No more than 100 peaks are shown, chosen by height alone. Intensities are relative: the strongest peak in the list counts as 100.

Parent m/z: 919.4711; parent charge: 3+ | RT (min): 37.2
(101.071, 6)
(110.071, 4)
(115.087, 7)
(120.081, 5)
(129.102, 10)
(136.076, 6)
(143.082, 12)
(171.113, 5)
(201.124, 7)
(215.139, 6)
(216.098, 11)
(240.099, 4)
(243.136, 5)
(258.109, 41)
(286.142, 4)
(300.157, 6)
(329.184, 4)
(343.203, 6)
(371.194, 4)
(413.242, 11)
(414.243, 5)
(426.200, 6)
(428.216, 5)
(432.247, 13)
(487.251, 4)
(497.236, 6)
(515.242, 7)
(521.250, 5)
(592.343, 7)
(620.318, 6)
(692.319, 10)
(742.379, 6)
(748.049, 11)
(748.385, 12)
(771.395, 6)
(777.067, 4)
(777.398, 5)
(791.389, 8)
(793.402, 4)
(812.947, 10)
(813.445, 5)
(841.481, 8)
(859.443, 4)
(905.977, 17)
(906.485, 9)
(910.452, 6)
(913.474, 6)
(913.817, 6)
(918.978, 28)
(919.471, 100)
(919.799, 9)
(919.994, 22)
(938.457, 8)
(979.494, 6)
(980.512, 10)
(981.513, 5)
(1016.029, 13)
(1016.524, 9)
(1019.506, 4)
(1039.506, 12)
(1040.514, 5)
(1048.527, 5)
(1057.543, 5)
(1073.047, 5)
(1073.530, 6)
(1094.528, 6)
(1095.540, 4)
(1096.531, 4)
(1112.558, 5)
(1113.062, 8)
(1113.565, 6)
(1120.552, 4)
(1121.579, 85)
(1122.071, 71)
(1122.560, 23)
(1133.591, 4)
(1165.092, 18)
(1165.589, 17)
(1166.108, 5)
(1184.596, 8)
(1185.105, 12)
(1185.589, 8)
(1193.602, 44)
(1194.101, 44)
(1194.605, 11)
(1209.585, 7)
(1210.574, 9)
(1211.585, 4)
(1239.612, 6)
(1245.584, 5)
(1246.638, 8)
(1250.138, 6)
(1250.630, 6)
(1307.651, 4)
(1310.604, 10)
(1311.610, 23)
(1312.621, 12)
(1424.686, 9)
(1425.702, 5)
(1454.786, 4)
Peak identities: y4 = 432.247; y10 = 1133.591; y13 +AHL = 1454.786; y15++ +GL = 812.947; y16++ +W = 905.977; y18++ +GY = 1016.029; y19++ +N = 1073.047; y20++ +P = 1121.579; y21++ +S = 1165.092; y22++ +G = 1193.602; y23++ +L = 1250.138; y24++ +D = 1307.651; b2 +AA = 143.082; b3 +D = 258.109; b4 +L = 371.194; b5 +G = 428.216; b6 +S = 515.242; y1-H2O = 129.102; y20-H2O++ = 1112.558; y22-H2O++ = 1184.596; b3-H2O = 240.099; b6-H2O = 497.236; b19-H2O++ = 1019.506; b20-NH3++ = 1048.527; a2 = 115.087; a6 = 487.251; p-H2O+++ = 913.474; p+++ = 919.471; internal LG = 171.113; internal DLG = 286.142; internal ADL = 300.157; imm. H = 110.071; imm. Y = 136.076; y15++ M+1 = 813.445; y16++ M+1 = 906.485; p+++ M+1 = 919.799; y18++ M+1 = 1016.524; y20-H2O++ M+1 = 1113.062; y20-H2O++ M+2 = 1113.565; y21++ M+1 = 1165.589; y22-H2O++ M+1 = 1185.105; y22++ M+1 = 1194.101; y22++ M+2 = 1194.605; y23++ M+1 = 1250.630
Matches: {"AADLGSPNGYWGLAHLYRLGPDGVEK": "90%"}
PTMs: none
Calculated mass: 2755.3718 Da
Precursor mass error: +7.1 ppm
Share of listed intensity explained: 55%
Backbone bonds with an ion: 12 of 25
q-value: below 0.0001
Species: Akkermansia muciniphila
Measured neutral mass: 2755.391 Da
Stretches of unproven order: G9-Y10, G12-L13, A14-L16, Y17-D22, G23-K26

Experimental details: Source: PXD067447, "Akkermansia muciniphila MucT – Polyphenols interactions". Source organism: Akkermansia muciniphila ATCC BAA-835. Sample details: strain: MucT (ATCC BAA-835); material: cells; medium: basal medium; treatment: vehicle control; time: 12 h. The digest was prepared with trypsin. Instrument: Orbitrap Exploris 480; fragmentation: HCD.